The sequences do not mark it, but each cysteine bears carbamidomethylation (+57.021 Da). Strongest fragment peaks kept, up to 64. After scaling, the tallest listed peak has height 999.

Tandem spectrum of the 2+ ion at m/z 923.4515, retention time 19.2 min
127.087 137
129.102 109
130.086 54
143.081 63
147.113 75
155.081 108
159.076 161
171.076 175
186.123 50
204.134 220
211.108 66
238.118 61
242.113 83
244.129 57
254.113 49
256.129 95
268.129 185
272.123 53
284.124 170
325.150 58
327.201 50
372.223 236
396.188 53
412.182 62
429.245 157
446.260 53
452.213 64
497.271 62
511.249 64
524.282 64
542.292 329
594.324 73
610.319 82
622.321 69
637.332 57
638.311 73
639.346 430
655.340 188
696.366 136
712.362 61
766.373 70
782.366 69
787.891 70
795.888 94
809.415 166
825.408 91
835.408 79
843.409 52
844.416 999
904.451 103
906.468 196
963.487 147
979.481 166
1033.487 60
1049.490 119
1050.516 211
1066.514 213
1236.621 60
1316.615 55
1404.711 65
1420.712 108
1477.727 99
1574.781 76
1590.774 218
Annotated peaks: y1 147.113; y2 204.134; y4 372.223; y5 429.245; y6 542.292; y7 655.340; y8 712.362; y9 825.408; y11 979.481; y12 1066.514; y14 1236.621; y16 1420.712; y17 1477.727; y18 1590.774; y18^2 795.888; y19^2 844.416; b2 159.076; b3 256.129; y1-18 129.102; y1-17 130.086; y2-18 186.123; y7-17 638.311; y12-17 1049.490; y19-18^2 835.408; b3-18 238.118; int(GP-28) 127.087; int(P[Oxidation]G-28) 143.081; int(GP) 155.081; int(P[Oxidation]G) 171.076; int(PP[Oxidation]) 211.108; int(GPS) 242.113; int(GPP[Oxidation]) 268.129; int(P[Oxidation]GP[Oxidation]) 284.124; int(GPP[Oxidation]G) 325.150; int(P[Oxidation]GPAG) 396.188; int(P[Oxidation]GPSG) 412.182; int(PP[Oxidation]GPS) 452.213
Match: TGPP[Oxidation]GPSGISGPP[Oxidation]GP[Oxidation]P[Oxidation]GPAGK (toss-up, 45%) or TGPP[Oxidation]GPSGISGP[Oxidation]P[Oxidation]GPP[Oxidation]GPAGK (long shot, 15%)
The fragments leave the site open.
Observed mass: 1844.888 Da

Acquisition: Sample species: Homo sapiens. Conditions of this sample: material: normal palmar fascia explant tissue; clinical group: normal (carpal tunnel surgery control). Digested with trypsin. The peptides were measured on Q Exactive.